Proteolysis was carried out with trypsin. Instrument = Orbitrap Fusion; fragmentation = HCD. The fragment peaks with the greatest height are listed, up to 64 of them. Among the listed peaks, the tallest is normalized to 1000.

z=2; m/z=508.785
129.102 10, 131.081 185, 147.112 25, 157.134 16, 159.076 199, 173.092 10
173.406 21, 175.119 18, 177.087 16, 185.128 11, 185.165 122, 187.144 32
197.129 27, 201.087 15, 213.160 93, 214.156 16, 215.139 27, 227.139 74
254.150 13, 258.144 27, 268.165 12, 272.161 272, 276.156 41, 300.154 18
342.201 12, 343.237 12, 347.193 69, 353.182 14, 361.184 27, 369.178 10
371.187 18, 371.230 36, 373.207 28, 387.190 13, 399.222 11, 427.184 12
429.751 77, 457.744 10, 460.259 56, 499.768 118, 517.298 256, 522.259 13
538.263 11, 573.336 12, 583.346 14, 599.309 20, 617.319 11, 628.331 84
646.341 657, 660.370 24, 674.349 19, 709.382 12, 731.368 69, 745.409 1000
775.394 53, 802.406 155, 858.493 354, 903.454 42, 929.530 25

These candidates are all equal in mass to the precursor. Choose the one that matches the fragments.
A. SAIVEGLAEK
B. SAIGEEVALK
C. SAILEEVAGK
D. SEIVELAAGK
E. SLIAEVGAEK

A: SAIVEGLAEK. In terms of matched b and y ions, the counts are 13 for A, 8 for B, 8 for C, 2 for D and 4 for E.

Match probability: 99%
Marked peaks: y1-H2O 129.102 | a2 131.081 | y1 147.112 | AI-CO internal 157.134 | b2 159.076 | AE-CO internal 173.092 | AI internal 185.128 | IV-CO internal 185.165 | AE internal 201.087 | IV internal 213.160 | b3-H2O 254.150 | y2-H2O 258.144 | b3 272.161 | y2 276.156 | EGL internal 300.154 | IVE internal 342.201 | a4 343.237 | y3 347.193 | b4 371.230 | y7++ 373.207 | IVEG internal 399.222 | y8++ 429.751 | y5 517.298 | y6-H2O 628.331 | y6 646.341 | y7 745.409 | y8 858.493 | y9 929.530
Likely co-fragmented peptide: ITAGGVDLDR/2 at m/z 508.77, with y1 175.119 | b2 215.139 | y6 674.349 | y7 731.368 | y8 802.406 | y9 903.454